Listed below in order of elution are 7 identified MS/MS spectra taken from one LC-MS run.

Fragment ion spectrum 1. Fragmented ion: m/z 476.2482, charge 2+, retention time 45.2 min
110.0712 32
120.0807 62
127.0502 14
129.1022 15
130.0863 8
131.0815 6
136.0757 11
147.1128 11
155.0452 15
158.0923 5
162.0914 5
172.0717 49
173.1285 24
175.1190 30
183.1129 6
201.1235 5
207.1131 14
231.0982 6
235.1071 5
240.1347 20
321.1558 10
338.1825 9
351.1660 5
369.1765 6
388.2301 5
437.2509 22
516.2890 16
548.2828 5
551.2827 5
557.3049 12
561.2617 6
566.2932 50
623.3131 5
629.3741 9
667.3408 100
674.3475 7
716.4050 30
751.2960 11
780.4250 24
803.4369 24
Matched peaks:
imm(Y)	136.0757
b2-NH3	155.0452
y1-NH3	158.0923
b2	172.0717
y1	175.1190
int(TE)	231.0982
y2-NH3	321.1558
y2	338.1825
b4-NH3	369.1765
y3	437.2509
y4-H2O	548.2828
y4	566.2932
y5	667.3408
y6	780.4250
Best match: GNITEVYR [firm]
Protein: P-II family nitrogen regulator (GQ588_11915, A0A857DLN2) | Residues: 41-48 | Residues whose order the peaks leave open: G1-N2

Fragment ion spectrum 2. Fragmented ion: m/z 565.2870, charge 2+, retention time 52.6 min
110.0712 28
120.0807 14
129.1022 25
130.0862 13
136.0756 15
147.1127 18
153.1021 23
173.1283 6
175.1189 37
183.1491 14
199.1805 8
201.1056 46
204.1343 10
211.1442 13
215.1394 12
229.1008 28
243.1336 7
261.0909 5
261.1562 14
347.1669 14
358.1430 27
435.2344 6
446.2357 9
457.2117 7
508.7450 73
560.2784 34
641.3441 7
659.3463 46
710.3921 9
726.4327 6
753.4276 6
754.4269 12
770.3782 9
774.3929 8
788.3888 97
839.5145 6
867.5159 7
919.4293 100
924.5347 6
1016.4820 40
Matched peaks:
y1	175.1189
a2	183.1491
int(PM-CO)	201.1056
b2	211.1442
int(PM)	229.1008
int(ME)	261.0909
y3	347.1669
int(PME)	358.1430
y4	446.2357
int(PMEV)	457.2117
y9^2+	508.7450
y5	560.2784
y6	659.3463
y7-H2O	770.3782
y7	788.3888
y8	919.4293
y9	1016.4820
Best match: IPMEVNVGDR [firm]
Protein: Co-chaperonin GroES (groES, A0A857DJ27) | Residues: 54-63 | Residues whose order the peaks leave open: G8-D9

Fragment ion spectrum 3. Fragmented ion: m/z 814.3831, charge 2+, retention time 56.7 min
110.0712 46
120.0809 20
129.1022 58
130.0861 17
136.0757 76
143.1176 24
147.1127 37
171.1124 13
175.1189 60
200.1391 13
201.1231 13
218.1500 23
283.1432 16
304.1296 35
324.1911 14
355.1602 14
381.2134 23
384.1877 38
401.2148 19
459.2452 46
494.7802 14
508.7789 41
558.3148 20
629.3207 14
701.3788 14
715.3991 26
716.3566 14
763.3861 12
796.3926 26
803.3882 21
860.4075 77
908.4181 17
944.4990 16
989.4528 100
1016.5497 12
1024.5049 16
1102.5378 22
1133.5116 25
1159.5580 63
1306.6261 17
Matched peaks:
imm(F)	120.0809
imm(Y)	136.0757
int(GI-CO)	143.1176
int(GI)	171.1124
y1	175.1189
b3-H2O	304.1296
y5	629.3207
y6	716.3566
y7	803.3882
y8	860.4075
y9	989.4528
y10	1102.5378
y11	1159.5580
y12	1306.6261
Best match: GTYFGIEGSSPEVER [firm]
Protein: DUF2520 domain-containing protein (GQ588_01260, A0A857DEV6) | Residues: 137-151 | Residues whose order the peaks leave open: G1-Y3, P11-E14

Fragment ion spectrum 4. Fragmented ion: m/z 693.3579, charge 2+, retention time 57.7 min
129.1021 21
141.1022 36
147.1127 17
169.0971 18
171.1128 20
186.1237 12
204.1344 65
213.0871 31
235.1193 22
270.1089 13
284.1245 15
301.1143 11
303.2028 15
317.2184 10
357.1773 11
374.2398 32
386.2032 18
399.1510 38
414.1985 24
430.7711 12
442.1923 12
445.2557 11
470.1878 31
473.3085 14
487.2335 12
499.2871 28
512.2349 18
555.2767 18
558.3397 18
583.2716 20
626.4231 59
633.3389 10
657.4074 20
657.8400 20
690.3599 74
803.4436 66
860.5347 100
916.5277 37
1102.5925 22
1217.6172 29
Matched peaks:
y1-H2O	129.1021
a2	141.1022
y1	147.1127
b2	169.0971
int(IG)	171.1128
y2-H2O	186.1237
y2	204.1344
int(PD)	213.0871
int(PDG)	270.1089
b3	284.1245
y3	317.2184
y4	374.2398
int(PDGE)	399.1510
a5	442.1923
b5	470.1878
y5	473.3085
int(PDGEI)	512.2349
a6	555.2767
b6	583.2716
y6	633.3389
y13^2+	657.8400
y7	690.3599
y8	803.4436
y9	916.5277
y11	1102.5925
y12	1217.6172
Best match: APDGEIIGC[Carbamidomethyl]VGIGK [firm]
Protein: Chemotaxis protein (GQ588_03170, A0A857DFY5) | Residues: 100-113 | Residues whose order the peaks leave open: G4-E5

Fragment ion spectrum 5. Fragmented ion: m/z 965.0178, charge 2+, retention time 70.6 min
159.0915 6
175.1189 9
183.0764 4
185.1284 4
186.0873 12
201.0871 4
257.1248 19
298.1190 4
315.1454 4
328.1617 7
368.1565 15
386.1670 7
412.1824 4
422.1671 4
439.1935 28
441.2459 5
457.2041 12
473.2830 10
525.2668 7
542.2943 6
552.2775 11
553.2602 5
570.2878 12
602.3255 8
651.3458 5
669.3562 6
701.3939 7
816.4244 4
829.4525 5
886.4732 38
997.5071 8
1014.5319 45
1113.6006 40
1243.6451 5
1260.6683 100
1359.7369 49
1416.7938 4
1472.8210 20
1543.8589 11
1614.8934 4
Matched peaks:
y1	175.1189
b2-H2O	183.0764
int(AL)	185.1284
int(GQ)	186.0873
b2	201.0871
int(AGQ)	257.1248
int(AGQA)	328.1617
b4-H2O	368.1565
b4	386.1670
b5-H2O	439.1935
b5	457.2041
y4	473.2830
a6	542.2943
b6-H2O	552.2775
b6-NH3	553.2602
b6	570.2878
y5	602.3255
b7-H2O	651.3458
b7	669.3562
y6	701.3939
b8	816.4244
y7	829.4525
y8	886.4732
y9-NH3	997.5071
y9	1014.5319
y10	1113.6006
y11-NH3	1243.6451
y11	1260.6683
y12	1359.7369
y13	1472.8210
y14	1543.8589
Best match: EAGQALVFVQGQVENALR [firm]
Protein: Triosephosphate isomerase (tpiA, A0A857DL47) | Residues: 139-156 | Residues whose order the peaks leave open: E1-A2, G3-Q4, N15-L17

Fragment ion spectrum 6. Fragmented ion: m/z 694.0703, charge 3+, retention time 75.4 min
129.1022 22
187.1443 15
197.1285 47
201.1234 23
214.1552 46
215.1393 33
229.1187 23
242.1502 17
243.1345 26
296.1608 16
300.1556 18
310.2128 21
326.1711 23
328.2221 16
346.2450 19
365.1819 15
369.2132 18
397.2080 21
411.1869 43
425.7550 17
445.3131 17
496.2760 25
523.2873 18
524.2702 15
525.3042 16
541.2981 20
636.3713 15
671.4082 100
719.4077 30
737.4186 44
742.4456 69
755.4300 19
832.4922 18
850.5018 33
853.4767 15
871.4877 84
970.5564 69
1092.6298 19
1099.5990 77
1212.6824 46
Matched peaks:
y1-H2O	129.1022
int(IT-CO)	187.1443
int(IT-H2O)	197.1285
int(DI-CO)	201.1234
a2	214.1552
int(IT)	215.1393
int(DI)	229.1187
b2	242.1502
int(LE)	243.1345
b3-NH3	296.1608
int(LAD)	300.1556
int(IIT-H2O)	310.2128
int(PEV)	326.1711
int(IIT)	328.2221
y3	346.2450
int(VEAP)	397.2080
b4-NH3	411.1869
y4	445.3131
b5-H2O	523.2873
b5-NH3	524.2702
int(PEVAK)	525.3042
b5	541.2981
b6-H2O	636.3713
y6	671.4082
b7-H2O	737.4186
y7	742.4456
b7	755.4300
b8-H2O	850.5018
y8-H2O	853.4767
y8	871.4877
y9	970.5564
b10-H2O	1092.6298
y10	1099.5990
y11	1212.6824
Best match: QLADIITLLEVEAPEVAKK [firm]
Protein: Sulfide/dihydroorotate dehydrogenase-like FAD/NAD-binding protein (GQ588_06905, A0A857DI46) | Residues: 9-27 | Residues whose order the peaks leave open: Q1-L2, A3-I5, I6-T7, P14-E15, A17-K19

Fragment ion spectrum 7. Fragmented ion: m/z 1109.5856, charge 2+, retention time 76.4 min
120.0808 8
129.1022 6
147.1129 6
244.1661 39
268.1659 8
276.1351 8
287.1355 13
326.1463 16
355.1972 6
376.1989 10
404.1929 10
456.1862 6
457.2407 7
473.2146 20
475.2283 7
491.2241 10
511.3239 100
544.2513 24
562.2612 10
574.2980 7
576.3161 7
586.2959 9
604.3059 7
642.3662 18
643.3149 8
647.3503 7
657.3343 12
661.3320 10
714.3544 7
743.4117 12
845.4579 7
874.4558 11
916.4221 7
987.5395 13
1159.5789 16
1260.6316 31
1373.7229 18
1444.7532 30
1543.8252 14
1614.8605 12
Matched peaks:
imm(F)	120.0808
y1-H2O	129.1022
y1	147.1129
y2	244.1661
int(PGL)	268.1659
int(AGF)	276.1351
int(SAGA)	287.1355
b6	457.2407
y5	511.3239
a7	576.3161
b7-H2O	586.2959
b7	604.3059
y6	642.3662
b8-H2O	657.3343
y7	743.4117
b10	845.4579
y8	874.4558
y9	987.5395
y11	1159.5789
y12	1260.6316
y13	1373.7229
y14	1444.7532
y15	1543.8252
y16	1614.8605
Best match: ISAGAGFAVALTGDIMTMPGLPK [firm]
Protein: Formate--tetrahydrofolate ligase (fhs, A0A857DEV4) | Residues: 517-539 | Residues whose order the peaks leave open: I1-G6, G13-D14, P19-L21

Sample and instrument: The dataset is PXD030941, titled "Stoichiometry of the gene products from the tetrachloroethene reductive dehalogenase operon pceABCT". The sample was taken from Dehalobacter restrictus. The protease here was trypsin. Spectra were recorded on Orbitrap Exploris 480 using HCD fragmentation.